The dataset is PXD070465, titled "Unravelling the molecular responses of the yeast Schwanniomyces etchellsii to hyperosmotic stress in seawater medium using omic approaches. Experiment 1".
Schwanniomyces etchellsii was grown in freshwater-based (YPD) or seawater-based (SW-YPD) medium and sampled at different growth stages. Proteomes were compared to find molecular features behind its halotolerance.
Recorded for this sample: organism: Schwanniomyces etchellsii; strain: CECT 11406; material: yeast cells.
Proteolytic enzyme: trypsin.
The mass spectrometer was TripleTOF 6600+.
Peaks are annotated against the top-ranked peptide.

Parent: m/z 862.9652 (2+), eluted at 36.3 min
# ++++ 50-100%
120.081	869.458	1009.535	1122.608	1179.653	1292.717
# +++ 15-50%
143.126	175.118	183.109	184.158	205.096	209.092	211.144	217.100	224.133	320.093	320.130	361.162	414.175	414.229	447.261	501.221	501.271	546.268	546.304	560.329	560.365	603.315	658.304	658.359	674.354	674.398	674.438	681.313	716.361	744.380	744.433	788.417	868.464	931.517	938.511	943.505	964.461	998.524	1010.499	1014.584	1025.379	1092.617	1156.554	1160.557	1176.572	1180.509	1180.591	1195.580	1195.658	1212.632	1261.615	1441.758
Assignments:
y_4: 447.26
y_8: 938.51
y_9: 1009.54
y_10: 1122.61
y_11: 1179.65
y_12: 1292.72
b_3: 320.13
b_5: 546.30
b_6: 603.32
F immonium: 120.08
Assignment: FDGILGLAYNTISVNK
Estimated probability: 90%
Mods: none
Calculated mass: 1723.9145 Da
Error: +0.8 ppm
Matched intensity: 29%
Cleavages seen: 7 of 15
Neutral mass: 1723.916 Da